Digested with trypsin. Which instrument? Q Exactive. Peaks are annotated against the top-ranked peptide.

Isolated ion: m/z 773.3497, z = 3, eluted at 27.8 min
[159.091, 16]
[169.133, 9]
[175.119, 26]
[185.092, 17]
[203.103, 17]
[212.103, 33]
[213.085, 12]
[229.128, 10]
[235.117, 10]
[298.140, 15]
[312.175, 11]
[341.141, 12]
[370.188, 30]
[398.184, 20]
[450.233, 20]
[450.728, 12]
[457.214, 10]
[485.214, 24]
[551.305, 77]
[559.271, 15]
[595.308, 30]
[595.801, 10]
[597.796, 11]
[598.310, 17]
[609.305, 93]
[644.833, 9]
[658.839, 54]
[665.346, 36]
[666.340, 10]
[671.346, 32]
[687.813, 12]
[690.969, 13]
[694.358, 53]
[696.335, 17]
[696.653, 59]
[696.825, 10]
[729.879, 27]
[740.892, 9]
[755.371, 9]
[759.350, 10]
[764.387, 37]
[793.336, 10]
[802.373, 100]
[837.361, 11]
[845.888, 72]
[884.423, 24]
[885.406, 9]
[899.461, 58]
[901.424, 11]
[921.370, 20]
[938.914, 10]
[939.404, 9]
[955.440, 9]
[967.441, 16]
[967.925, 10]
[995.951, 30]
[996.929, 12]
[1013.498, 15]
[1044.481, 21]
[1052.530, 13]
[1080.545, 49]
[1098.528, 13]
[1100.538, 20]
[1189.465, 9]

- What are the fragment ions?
  175.119 y1
312.175 y2
551.305 y5
665.346 y6
899.461 y8
450.233 y8 2+
1013.498 y9
1100.538 y10
696.335 y12 2+
802.373 y14 2+
845.888 y15 2+
967.441 y17 2+
995.951 y18 2+
1044.481 y19 2+
696.653 y19 3+
687.813 y12-NH3 2+
213.085 b2-H2O
203.103 a2
212.103 int PGG
398.184 int PGGW
485.214 int PGGWS
159.091 W immonium

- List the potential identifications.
  ETPGGWSPDQYSNPHNPAAHR, 99%